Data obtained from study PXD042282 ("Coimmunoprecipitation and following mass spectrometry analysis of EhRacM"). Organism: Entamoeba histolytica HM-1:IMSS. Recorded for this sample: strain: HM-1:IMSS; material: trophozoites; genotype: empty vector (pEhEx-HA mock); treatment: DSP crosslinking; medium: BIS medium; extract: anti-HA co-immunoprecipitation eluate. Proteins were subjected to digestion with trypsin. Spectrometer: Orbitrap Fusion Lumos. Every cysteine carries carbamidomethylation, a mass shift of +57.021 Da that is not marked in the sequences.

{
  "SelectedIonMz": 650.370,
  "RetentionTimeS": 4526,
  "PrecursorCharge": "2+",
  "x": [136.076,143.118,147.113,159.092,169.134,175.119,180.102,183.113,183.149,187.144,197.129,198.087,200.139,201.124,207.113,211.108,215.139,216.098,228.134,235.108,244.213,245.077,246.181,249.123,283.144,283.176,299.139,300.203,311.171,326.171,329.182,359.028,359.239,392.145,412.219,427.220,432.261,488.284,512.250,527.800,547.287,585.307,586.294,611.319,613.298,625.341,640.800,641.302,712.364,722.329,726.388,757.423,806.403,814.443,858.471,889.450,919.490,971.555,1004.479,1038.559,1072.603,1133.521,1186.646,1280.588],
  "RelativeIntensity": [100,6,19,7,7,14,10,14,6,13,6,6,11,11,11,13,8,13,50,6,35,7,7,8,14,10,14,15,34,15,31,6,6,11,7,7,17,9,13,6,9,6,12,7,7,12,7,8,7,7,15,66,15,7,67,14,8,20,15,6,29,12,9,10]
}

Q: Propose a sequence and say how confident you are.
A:
* INTITPLDWVK (prob. 99%)

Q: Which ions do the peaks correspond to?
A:
147.11 y1
159.09 imm(W)
187.14 TI-28 internal
197.13 TI-18 internal
198.09 NT-18 internal
200.14 a2
211.11 b2-17
215.14 TI internal
216.10 NT internal
228.13 b2
246.18 y2
311.17 b3-18
326.17 PLD internal
329.18 b3
427.22 TPLD internal
432.26 y3
512.25 PLDW internal
527.80 y9-18^2
547.29 y4
611.32 PLDWV internal
757.42 y6
858.47 y7
971.56 y8
1072.60 y9
1186.65 y10
Probably mixed in: KLYEGTGGIAYYFEDYTHEALR, charge 4, m/z 649.82; its peaks: y1 175.12, y3 359.24, y4 488.28, y5 625.34, y6 726.39, b8 806.40, y7 889.45, b9 919.49, y8 1004.48, y9 1133.52, y10 1280.59